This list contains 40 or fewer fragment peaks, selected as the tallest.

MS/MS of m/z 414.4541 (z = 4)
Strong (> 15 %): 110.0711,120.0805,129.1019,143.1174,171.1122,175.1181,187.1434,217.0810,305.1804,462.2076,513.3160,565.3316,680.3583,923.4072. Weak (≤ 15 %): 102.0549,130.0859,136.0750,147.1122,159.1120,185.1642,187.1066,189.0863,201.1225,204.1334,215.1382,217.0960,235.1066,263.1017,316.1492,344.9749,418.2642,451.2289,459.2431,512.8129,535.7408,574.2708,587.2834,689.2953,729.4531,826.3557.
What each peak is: imm(E) (102.0549), imm(H) (110.0711), imm(F) (120.0805), a2 (143.1174), int VS-CO (159.1120), b2 (171.1122), y1 (175.1181), int VS (187.1066), int SE-CO (189.0863), int SE (217.0810), int DF-CO (235.1066), int DF (263.1017), int VSE (316.1492), y3 (459.2431), y7++ (462.2076), y8++ (535.7408), y4 (574.2708), y5 (689.2953), y6 (826.3557), y7 (923.4072)
First choice: GLVSEVFPHDDFHR
Posterior probability: 99%
Alternatives: none in contention
Modified residues: none; Molecular formula: C75H107N21O22; Mass error: -1.6 ppm; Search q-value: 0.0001; Protein: Enoyl-CoA delta isomerase 2, mitochondrial-like (LOC116303967, A0A6P8IT68); Measured neutral mass: 1653.787 Da; Peptide ends: one end was not made by the enzyme; Residues whose order the peaks leave open: G1-L2, V3-V6, F12-H13

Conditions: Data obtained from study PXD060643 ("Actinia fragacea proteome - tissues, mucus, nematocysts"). Sample from Actinia fragacea. Sample conditions: extract: SDT buffer protein extract, trypsin digest. The protein sample was treated with trypsin for digestion. Spectra were recorded on Q Exactive HF using HCD fragmentation.